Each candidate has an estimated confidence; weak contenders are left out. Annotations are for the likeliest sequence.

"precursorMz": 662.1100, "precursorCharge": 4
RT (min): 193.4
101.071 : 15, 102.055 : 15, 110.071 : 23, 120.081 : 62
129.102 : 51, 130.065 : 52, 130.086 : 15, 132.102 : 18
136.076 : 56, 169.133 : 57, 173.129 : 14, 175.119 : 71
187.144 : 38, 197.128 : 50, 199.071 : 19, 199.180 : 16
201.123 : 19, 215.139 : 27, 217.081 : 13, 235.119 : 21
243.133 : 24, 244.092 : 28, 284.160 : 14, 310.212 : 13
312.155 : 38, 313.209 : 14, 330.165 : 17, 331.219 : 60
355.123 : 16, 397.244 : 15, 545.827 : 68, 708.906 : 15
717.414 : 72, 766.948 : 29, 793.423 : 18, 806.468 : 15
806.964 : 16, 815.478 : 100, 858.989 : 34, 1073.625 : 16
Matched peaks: 102.055 a1; 110.071 imm H; 169.133 internal-PV-CO; 173.129 internal-SL-CO; 175.119 y1; 187.144 internal-LT-CO; 197.128 internal-PV; 199.071 b2-H2O; 201.123 internal-SL; 215.139 internal-LT; 217.081 b2; 235.119 internal-PH; 243.133 internal-LE; 284.160 internal-SPV; 310.212 internal-PVL; 312.155 b3-H2O; 313.209 y2-H2O; 330.165 b3; 331.219 y2; 397.244 internal-LSPV; 545.827 y9 2+; 708.906 y12-NH3 2+; 717.414 y12 2+; 766.948 y13 2+; 806.468 y14-H2O 2+; 806.964 y14-NH3 2+; 815.478 y14 2+; 858.989 y15 2+; 1073.625 y9-NH3
Best match: ESLLEDQ(deam)LSPVLTEPHLLALDRR
Estimated confidence: 75%
Other possibilities: ESLLEDQLSPVLTEPHLLALDRR via the M+1 peak (confidence 15%)
Measured neutral mass: 2644.411 Da

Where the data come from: The sample was obtained from Homo sapiens. Sample details: material: primary fibroblasts; treatment: interleukin 1-beta; extract: cytoplasmic fraction; method: Q Exactive, data-dependent, label-free. The proteins were cleaved with trypsin. The method of fragmentation was HCD.